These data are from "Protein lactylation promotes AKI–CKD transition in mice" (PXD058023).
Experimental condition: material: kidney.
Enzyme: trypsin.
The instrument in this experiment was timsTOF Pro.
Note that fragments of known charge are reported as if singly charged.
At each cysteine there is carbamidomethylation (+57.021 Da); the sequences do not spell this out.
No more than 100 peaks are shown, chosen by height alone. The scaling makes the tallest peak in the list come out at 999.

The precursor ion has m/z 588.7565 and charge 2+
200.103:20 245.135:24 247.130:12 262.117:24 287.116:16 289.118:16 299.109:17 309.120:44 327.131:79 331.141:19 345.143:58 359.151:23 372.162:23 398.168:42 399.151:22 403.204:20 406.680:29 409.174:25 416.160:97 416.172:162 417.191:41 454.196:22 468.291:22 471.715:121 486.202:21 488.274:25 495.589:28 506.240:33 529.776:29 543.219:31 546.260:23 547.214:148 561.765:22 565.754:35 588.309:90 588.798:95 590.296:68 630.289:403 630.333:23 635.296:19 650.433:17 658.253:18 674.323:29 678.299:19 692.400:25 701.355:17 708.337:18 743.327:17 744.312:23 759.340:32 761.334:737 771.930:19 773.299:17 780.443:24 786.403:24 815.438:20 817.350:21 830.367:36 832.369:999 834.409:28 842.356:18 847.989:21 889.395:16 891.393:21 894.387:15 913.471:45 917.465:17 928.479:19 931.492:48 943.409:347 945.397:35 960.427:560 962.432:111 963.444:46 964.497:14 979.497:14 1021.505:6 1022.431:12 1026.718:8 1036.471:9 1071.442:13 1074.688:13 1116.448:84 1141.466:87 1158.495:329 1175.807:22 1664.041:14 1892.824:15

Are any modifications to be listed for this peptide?
Yes. To be listed: hydroxyisobutyrylation on K6.

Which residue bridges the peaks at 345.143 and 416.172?
The residue mass of alanine (A) is 71.037, which matches the gap of 71.029.

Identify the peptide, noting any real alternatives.
DTQAMK(+86.04)EMH (90%)

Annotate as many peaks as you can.
200.103 -> int QA, 287.116 -> y2, 327.131 -> b3-H2O, 331.141 -> int QAM, 345.143 -> b3, 372.162 -> y5-H2O++, 398.168 -> b4-H2O, 399.151 -> b4-NH3, 416.160 -> y3, 416.172 -> b4, 471.715 -> y7-H2O++, 546.260 -> int AMK(+86.04)E, 547.214 -> b5, 630.289 -> y4, 743.327 -> b6-H2O, 744.312 -> b6-NH3, 761.334 -> y5, 832.369 -> y6, 943.409 -> y7-NH3, 960.427 -> y7

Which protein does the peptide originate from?
Pyruvate carboxylase, mitochondrial (Pc, Q05920), residues 1091 to 1099; number of other genes with the same peptide: 1.

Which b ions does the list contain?
b3, b4 and b5.

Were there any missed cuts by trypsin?
The peptide contains none.

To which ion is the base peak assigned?
At m/z 832.369 the ion is y6, which denotes the last 6 residues (AMKEMH), charge 1+.